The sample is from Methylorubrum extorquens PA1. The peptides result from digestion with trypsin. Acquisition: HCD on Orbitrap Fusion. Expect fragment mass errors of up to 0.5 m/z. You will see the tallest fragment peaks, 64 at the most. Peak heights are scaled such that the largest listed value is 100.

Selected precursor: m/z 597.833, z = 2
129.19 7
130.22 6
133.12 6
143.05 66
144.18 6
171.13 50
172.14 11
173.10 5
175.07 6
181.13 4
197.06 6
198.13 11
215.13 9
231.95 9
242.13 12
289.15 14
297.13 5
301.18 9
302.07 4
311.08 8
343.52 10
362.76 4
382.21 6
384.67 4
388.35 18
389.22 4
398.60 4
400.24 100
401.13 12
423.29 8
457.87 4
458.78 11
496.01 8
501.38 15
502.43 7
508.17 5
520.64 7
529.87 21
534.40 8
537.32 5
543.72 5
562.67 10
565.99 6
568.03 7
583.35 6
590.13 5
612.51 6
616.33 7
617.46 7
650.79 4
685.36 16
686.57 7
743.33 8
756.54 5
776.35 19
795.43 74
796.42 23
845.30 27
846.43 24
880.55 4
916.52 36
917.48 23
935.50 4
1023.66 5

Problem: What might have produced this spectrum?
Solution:
1. IALERPDPAGR: 0.95

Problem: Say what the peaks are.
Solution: 400.24 (y4+), 795.43 (b7+), 796.42 (b7+ M+1), 401.13 (y4+ M+1), 231.95 (y2+), 215.13 (y2-NH3+), 583.35 (b5+), 175.07 (y1+), 382.21 (y4-H2O+), 384.67 (y7++), 935.50 (a9+), 880.55 (y8-NH3+)

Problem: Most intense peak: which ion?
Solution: The ion y4+ gives the peak at m/z 400.24; it corresponds to the last 4 residues (PAGR), charge 1+.

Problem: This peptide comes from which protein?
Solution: Uncharacterized protein (KEC54_26675, A0AAX3WGL8), residues 33 to 43 (other genes whose proteins hold it: 2).